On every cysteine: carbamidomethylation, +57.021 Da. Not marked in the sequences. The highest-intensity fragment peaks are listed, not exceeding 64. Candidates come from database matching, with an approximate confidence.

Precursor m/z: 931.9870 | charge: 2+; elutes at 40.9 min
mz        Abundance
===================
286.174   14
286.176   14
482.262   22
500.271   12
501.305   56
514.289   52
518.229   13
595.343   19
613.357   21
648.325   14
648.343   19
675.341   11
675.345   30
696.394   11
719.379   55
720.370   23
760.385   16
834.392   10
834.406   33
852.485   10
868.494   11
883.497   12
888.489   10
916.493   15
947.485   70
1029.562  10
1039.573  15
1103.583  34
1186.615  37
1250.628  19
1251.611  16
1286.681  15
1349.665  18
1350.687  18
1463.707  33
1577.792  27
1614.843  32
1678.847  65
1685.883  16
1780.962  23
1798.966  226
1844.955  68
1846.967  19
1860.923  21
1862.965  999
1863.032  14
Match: IATLDVM(+15.99)GVLDAM(+15.99)PEKK [99%]
Chemical formula: C80H139N19O27S2; Calculated monoisotopic mass: 1861.9529 Da; Mass error: +3.5 ppm; Matched intensity: 74%; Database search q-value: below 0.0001; Protein's organism: Chryseobacterium nematophagum; Order not fixed by the main ion series: I1-A2, L4-D5, G8-V9, P14-K17
Explained peaks: 501.305 y4 | 648.343 y5 | 719.379 y6 | 834.406 y7 | 947.485 y8 | 1103.583 y10 | 1250.628 y11 | 1349.665 y12 | 675.345 y12++ | 1577.792 y14 | 1678.847 y15 | 286.176 b3 | 514.289 b5 | 613.357 b6 | 760.385 b7 | 916.493 b9 | 1029.562 b10 | 883.497 y8-CH4SO | 1186.615 y11-CH4SO | 1614.843 y15-CH4SO | 1685.883 y16-CH4SO | 595.343 b6-H2O | 696.394 b7-CH4SO | 852.485 b9-CH4SO | 888.489 a9 | 1862.965 prec

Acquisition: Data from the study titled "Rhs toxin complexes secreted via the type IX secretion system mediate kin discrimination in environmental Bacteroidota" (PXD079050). The material is from Chryseobacterium nematophagum. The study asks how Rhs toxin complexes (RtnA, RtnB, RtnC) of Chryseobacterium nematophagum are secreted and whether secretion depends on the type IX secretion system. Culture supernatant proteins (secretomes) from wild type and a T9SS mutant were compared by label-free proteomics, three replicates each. Experimental condition: material: culture supernatant (secreted proteins); time: overnight culture; extract: TCA precipitation. Digestion protease: trypsin. Tandem mass spectra were obtained on timsTOF HT.